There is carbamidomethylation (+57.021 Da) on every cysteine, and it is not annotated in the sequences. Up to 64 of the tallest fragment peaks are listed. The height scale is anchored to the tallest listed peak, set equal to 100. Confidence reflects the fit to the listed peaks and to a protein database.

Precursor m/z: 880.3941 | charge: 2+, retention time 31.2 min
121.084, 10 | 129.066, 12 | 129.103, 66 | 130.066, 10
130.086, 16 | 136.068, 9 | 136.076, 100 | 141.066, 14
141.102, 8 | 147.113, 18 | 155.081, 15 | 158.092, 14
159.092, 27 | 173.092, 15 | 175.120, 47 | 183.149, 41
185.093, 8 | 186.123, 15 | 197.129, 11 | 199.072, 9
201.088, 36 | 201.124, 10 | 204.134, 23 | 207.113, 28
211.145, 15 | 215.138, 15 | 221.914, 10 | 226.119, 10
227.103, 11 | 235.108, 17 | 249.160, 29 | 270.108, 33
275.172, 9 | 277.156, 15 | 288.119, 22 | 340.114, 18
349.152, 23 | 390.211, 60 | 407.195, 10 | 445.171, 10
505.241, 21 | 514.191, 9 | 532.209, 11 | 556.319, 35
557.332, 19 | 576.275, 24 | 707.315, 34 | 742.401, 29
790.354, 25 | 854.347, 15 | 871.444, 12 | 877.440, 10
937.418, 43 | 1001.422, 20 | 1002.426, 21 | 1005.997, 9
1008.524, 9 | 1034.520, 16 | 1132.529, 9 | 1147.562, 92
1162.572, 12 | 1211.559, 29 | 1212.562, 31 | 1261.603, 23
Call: AESFNPIFM(+15.99)MADSGAR
Confidence: 98%
Chemical formula: C75H114N20O25S2
Theoretical neutral mass: 1758.7705 Da
Mass error: +1.8 ppm
Share of listed intensity explained: 45%
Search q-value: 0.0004
Protein match: DNA-directed RNA polymerase subunit beta' (rpoC, A0A0K2G9J9)
Precursor neutral mass: 1758.774 Da
Stretches of unproven order: A1-E2, F4-N5, P6-I7, S13-A15
Peak labels:
121.084, 10 (none) | 129.066, 12 (none) | 129.103, 66 (none) | 130.066, 10 (none)
130.086, 16 (none) | 136.068, 9 (none) | 136.076, 100 (none) | 141.066, 14 (none)
141.102, 8 (none) | 147.113, 18 (none) | 155.081, 15 (none) | 158.092, 14 (y1-NH3)
159.092, 27 (none) | 173.092, 15 (a2) | 175.120, 47 (y1) | 183.149, 41 (none)
185.093, 8 (none) | 186.123, 15 (none) | 197.129, 11 (none) | 199.072, 9 (none)
201.088, 36 (b2) | 201.124, 10 (none) | 204.134, 23 (none) | 207.113, 28 (none)
211.145, 15 (none) | 215.138, 15 (none) | 221.914, 10 (none) | 226.119, 10 (none)
227.103, 11 (none) | 235.108, 17 (none) | 249.160, 29 (none) | 270.108, 33 (b3-H2O)
275.172, 9 (none) | 277.156, 15 (none) | 288.119, 22 (b3) | 340.114, 18 (none)
349.152, 23 (internal SFN) | 390.211, 60 (y4) | 407.195, 10 (none) | 445.171, 10 (none)
505.241, 21 (y5) | 514.191, 9 (none) | 532.209, 11 (b5-NH3) | 556.319, 35 (none)
557.332, 19 (none) | 576.275, 24 (y6) | 707.315, 34 (y7) | 742.401, 29 (none)
790.354, 25 (y8-CH4SO) | 854.347, 15 (y8) | 871.444, 12 (none) | 877.440, 10 (none)
937.418, 43 (y9-CH4SO) | 1001.422, 20 (y9) | 1002.426, 21 (y9 isotope) | 1005.997, 9 (none)
1008.524, 9 (none) | 1034.520, 16 (none) | 1132.529, 9 (none) | 1147.562, 92 (y11-CH4SO)
1162.572, 12 (none) | 1211.559, 29 (y11) | 1212.562, 31 (y11 isotope) | 1261.603, 23 (y12-CH4SO)

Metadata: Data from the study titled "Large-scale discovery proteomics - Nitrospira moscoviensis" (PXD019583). The sample originates from Nitrospira moscoviensis. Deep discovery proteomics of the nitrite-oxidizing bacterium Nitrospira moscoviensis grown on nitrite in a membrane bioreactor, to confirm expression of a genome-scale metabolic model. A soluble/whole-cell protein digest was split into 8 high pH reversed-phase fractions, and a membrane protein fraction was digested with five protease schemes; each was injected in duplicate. Experimental condition: strain: M-1; genome: NZ_CP011801.1; material: cells; medium: NOB mineral salts medium with nitrite; setting: membrane bioreactor, steady state; extract: membrane protein fraction (DDM solubilised). The digest was prepared with trypsin. The peptides were measured on Q Exactive.